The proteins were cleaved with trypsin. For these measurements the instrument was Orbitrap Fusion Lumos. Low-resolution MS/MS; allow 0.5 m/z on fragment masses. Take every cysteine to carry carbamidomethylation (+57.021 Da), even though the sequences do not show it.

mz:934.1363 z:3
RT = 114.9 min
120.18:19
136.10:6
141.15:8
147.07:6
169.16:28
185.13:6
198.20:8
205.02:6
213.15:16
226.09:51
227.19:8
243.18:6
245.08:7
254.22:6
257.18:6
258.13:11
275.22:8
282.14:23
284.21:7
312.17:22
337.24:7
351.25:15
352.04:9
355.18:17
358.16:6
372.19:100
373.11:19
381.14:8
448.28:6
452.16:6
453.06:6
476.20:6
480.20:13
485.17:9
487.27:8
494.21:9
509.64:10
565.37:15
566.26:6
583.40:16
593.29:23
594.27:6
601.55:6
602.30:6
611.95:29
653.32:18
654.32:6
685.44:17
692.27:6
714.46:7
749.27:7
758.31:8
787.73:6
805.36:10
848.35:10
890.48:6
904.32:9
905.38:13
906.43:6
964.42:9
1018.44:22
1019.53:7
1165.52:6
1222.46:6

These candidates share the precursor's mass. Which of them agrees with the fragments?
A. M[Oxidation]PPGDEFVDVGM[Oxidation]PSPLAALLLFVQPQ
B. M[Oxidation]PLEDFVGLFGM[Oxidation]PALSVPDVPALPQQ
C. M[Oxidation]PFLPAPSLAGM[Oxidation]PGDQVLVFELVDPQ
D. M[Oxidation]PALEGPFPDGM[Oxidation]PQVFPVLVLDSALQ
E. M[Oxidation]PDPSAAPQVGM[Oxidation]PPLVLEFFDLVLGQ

B
Matched fragment ions of the b and y series: 3 for A, 16 for B, 3 for C, 2 for D and 2 for E.

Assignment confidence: 99%
Peak annotations: y1 = 147.07 | y2 = 275.22 | y3 = 372.19 | y4 = 485.17 | y6 = 653.32 | y9 = 964.42 | b2 = 245.08 | b3 = 358.16 | b4 = 487.27 | b5 = 602.30 | b6 = 749.27 | b7 = 848.35 | b8 = 905.38 | b9 = 1018.44 | b10 = 1165.52 | b10^2 = 583.40 | b11 = 1222.46 | b11^2 = 611.95 | b12^2 = 685.44 | y2-H2O = 257.18 | y2-NH3 = 258.13 | y3-NH3 = 355.18 | Imm-F = 120.18 | y3 M+1 = 373.11 | y6 M+1 = 654.32 | b8 M+1 = 906.43 | b9 M+1 = 1019.53